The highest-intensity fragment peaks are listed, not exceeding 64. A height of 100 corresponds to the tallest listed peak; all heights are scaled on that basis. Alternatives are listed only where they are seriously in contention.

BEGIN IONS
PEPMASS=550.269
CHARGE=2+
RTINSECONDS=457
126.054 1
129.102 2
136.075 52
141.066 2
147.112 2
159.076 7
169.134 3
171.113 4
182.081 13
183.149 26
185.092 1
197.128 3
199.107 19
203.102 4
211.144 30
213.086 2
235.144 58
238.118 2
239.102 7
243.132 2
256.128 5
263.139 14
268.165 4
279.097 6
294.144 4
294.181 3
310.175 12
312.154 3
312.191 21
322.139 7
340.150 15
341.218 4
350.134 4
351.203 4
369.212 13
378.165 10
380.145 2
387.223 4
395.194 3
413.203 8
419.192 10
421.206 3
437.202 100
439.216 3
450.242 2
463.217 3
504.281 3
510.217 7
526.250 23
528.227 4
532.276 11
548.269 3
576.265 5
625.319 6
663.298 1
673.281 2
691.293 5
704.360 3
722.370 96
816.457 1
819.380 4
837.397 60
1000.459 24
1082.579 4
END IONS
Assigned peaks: 147.11 y1 +K, 310.18 y2 +Y, 439.22 y3 +E, 526.25 y4 +S, 625.32 y5 +V, 722.37 y6 +P, 837.40 y7 +D, 1000.46 y8 +Y, 263.14 b2 +VY, 378.17 b3 +D, 129.10 y1-18, 421.21 y3-18, 704.36 y6-18, 819.38 y7-18, 235.14 a2, 169.13 int PV-28, 185.09 int DP-28, 197.13 int PV, 213.09 int DP, 279.10 int YD, 312.15 int DPV, 380.15 int SEY, 413.20 int PVSE, 576.27 int PVSEY, 136.08 Imm-Y
Possible identities:
#1 VYDPVSEYK	0.99
Explained intensity: 53% | Observed mass: 1098.523 Da

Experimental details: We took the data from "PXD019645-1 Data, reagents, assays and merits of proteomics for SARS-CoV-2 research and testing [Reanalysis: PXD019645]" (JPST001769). Enzyme: trypsin. The instrument in this experiment was Orbitrap Fusion Lumos.